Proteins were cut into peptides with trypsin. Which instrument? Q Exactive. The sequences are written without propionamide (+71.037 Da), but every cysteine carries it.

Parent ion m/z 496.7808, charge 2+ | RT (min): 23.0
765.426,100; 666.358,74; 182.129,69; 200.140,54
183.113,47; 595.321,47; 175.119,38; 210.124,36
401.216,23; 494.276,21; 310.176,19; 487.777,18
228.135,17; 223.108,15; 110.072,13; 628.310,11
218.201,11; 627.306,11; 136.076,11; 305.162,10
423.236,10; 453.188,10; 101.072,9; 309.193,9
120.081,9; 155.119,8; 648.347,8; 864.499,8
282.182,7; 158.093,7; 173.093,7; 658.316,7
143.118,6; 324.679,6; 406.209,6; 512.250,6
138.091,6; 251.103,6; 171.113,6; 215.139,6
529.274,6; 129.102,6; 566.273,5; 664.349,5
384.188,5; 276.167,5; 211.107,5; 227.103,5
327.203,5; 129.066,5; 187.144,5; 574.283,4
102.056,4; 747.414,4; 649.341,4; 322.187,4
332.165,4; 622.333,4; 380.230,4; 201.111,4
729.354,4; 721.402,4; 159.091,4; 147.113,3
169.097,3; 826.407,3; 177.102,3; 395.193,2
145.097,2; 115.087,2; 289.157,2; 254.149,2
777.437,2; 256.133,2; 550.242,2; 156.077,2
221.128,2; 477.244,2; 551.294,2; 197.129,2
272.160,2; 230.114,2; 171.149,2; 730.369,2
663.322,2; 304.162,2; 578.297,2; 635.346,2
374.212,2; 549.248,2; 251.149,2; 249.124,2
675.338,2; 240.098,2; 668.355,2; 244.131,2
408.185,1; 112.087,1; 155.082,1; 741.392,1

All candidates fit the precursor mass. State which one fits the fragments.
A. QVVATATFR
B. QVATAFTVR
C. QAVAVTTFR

A, QVVATATFR. How many b and y ions match? 10 for A, 4 for B and 4 for C.

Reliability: 99%
Fragment annotation: y7+ (765.426), y6+ (666.358), a2+ (200.140), y5+ (595.321), y1+ (175.119), b2-H2O+ (210.124), y4+ (494.276), b3-NH3+ (310.176), parent-H2O++ (487.777), b2+ (228.135), y2-NH3+ (305.162), y3+ (423.236), a1+ (101.072), b3-H2O+ (309.193), immonium F (120.081), y6-H2O+ (648.347), y8+ (864.499), y1-NH3+ (158.093), int. AT (173.093), int. VA-CO (143.118), y6-H2O++ (324.679), y3-NH3+ (406.209), int. VA (171.113), b2-NH3+ (211.107), b3+ (327.203), y7-H2O+ (747.414), y2+ (322.187), b4-H2O+ (380.230), int. AT-CO (145.097), y5-H2O++ (289.157), int. VAT-H2O (254.149), int. TF-CO (221.128), y4-NH3+ (477.244), int. VAT (272.160), y5-NH3+ (578.297), y7-H2O++ (374.212), int. TF (249.124), int. ATA (244.131), immonium R-NH3 (112.087), int. AT-H2O (155.082)
Further peaks fit a co-eluting peptide: WEHLPPAEQPER, charge 3, m/z 496.91; its peaks: y2+ (304.162), y3+ (401.216), b3+ (453.188), y4+ (529.274), b4+ (566.273), y5+ (658.316), b5+ (663.322), y6+ (729.354), y7+ (826.407)